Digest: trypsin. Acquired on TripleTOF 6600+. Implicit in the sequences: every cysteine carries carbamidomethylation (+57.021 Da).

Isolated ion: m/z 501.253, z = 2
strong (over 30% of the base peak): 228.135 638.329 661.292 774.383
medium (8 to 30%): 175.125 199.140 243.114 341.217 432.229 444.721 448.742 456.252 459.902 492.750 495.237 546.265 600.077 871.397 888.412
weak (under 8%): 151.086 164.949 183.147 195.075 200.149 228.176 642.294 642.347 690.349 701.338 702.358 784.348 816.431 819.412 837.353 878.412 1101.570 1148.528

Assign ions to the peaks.
mz,ion
546.265,y4
661.292,y5
774.383,y6
888.412,y7
444.721,y7²⁺
228.135,b2
341.217,b3
456.252,b4
871.397,y7-NH3
492.750,precursor-NH3²⁺

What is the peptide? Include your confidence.
1. LNIDNQER (prob. 0.99)